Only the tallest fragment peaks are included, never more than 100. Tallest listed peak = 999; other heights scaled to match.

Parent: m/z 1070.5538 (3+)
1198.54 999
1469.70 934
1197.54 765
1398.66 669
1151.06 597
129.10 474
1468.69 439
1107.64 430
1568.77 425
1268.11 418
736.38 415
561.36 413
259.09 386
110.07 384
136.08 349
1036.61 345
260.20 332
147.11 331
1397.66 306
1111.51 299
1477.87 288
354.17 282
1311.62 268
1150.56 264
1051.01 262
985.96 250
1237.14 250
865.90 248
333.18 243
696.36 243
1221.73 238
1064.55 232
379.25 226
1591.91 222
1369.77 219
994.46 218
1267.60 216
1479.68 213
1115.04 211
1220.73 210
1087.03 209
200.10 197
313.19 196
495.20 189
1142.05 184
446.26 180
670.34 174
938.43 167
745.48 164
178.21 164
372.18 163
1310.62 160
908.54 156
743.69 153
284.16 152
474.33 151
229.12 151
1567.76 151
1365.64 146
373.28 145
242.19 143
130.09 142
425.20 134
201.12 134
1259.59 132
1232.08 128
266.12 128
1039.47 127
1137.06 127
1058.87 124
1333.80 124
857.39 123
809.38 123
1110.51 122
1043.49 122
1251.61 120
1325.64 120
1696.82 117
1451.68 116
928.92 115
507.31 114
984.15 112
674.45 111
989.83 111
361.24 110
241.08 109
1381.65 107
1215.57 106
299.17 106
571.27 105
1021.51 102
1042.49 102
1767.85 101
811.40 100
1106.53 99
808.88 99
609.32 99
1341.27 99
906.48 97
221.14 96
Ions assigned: none made
ID: not identified

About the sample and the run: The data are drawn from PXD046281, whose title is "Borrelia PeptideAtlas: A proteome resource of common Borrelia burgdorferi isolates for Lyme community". The sample was sourced from Borreliella burgdorferi. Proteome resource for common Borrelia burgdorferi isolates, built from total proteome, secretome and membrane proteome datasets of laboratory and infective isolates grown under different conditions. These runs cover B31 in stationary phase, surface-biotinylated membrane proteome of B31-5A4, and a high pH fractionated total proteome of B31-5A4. Recorded for this sample: run type: fraction series; strain: B31-5A4; extract: total proteome, high pH reversed-phase fractionation; fraction: fraction 11.